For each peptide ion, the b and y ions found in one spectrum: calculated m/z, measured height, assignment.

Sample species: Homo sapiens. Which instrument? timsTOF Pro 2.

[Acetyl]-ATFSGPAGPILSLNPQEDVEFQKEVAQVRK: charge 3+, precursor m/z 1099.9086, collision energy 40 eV
362.171=100 (b3)
449.203=92 (b4)
674.314=59 (b7)
681.380=75 (y11++)
730.915=99 (y12++)
731.336=48 (b8)
941.473=48 (b10)
965.505=92 (y16++)
1054.557=68 (b11)
1122.585=57 (y19++)
1141.589=74 (b12)
1179.127=63 (y20++)
1284.195=79 (y22++)
1312.706=82 (y23++)
1396.751=29 (y25++)
1425.261=91 (y26++)

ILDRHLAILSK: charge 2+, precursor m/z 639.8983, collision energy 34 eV
234.145=92 (y2)
347.229=51 (y3)
498.303=100 (b4)
531.350=25 (y5)
635.362=92 (b5)
748.446=89 (b6)
819.484=92 (b7)
932.568=75 (b8)
937.594=61 (y8)
1045.652=72 (b9)
1052.621=78 (y9)
1132.684=48 (b10)

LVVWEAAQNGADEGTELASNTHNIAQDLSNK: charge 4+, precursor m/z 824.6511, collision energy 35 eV
213.160=97 (b2)
312.228=100 (b3)
461.272=42 (y4)
498.307=85 (b4)
570.294=58 (y10++)
576.299=31 (y5)
627.350=56 (b5)
677.839=80 (y12++)
698.387=40 (b6)
721.355=69 (y13++)
756.874=57 (y14++)
769.424=35 (b7)
813.416=78 (y15++)
877.937=64 (y16++)
897.483=58 (b8)
956.972=52 (y18++)
1002.521=38 (y9)
1011.526=44 (b9)
1021.493=58 (y19++)
1079.006=42 (y20++)
1114.525=73 (y21++)
1139.580=42 (y10)
1143.036=63 (y22++)
1200.057=7 (y23++)
1240.628=37 (y11)
1399.645=31 (y27++)